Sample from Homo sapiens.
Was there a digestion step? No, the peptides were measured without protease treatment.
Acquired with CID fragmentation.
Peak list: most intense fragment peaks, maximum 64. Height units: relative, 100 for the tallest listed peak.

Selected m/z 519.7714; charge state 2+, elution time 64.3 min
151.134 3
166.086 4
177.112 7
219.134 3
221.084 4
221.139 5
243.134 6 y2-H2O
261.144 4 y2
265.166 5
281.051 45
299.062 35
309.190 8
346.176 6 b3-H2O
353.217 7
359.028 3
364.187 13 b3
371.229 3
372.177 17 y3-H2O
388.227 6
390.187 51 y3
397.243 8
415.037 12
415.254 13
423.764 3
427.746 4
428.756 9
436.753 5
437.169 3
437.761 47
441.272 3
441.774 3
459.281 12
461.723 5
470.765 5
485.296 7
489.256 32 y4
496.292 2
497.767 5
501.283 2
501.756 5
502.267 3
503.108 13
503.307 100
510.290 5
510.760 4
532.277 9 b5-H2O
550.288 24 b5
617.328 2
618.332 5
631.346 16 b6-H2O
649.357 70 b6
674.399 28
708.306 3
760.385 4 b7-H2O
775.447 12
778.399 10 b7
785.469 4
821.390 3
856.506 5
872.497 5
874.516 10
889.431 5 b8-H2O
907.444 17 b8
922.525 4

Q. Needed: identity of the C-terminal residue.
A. Leucine or isoleucine (L/I)

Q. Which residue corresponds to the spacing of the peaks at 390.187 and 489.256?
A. Peak-to-peak difference 99.069; matches valine (V), residue mass 99.068.

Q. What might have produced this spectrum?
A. {"VYTSVVEEL": "99%"}

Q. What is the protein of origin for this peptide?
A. Epididymis-specific alpha-mannosidase (MAN2B2, Q9Y2E5), residues 56 to 64.

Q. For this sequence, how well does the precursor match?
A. Theory gives m/z 519.7713; the error is then +0.1 ppm.

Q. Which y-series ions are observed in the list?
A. y2, y3 and y4.